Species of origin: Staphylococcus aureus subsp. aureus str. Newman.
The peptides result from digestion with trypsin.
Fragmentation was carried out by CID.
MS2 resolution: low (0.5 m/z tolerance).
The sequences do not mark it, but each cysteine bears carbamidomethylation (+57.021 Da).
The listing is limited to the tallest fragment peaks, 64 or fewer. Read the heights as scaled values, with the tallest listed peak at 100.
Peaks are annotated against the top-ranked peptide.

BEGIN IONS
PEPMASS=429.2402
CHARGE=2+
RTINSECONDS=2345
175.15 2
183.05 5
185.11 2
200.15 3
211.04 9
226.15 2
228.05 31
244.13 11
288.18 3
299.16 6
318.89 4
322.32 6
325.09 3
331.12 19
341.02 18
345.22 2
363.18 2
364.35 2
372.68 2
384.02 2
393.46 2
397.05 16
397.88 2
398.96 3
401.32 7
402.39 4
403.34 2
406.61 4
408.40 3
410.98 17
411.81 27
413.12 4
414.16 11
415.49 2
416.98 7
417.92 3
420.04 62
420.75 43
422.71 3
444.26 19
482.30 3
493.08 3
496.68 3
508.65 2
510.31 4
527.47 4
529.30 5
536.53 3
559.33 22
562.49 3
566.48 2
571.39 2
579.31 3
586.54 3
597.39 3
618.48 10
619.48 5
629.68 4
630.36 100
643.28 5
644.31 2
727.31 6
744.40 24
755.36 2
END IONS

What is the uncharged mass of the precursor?
With 1.00728 as the proton mass, (m/z − 1.00728) × 2 = 856.466 Da.

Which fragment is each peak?
244.13 y(2) +PK
331.12 y(3) +S
444.26 y(4) +L
559.33 y(5) +D
630.36 y(6) +A
744.40 y(7) +N
228.05 b(2) +LN
299.16 b(3) +A
414.16 b(4) +D
226.15 y(2)-H2O
727.31 y(7)-NH3
211.04 b(2)-NH3
510.31 b(5)-NH3
200.15 a(2)
420.04 precursor-H2O 2+

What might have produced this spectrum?
LNADLSPK (99%)

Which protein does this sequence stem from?
Uncharacterized protein (NWMN_1635, A0A0H3KDC8), residues 85 to 92.

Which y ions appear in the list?
y2, y3, y4, y5, y6 and y7.

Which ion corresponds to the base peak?
Assignment for m/z 630.36: y(6), i.e. the last 6 residues (ADLSPK), charge 1+.

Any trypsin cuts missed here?
No missed sites.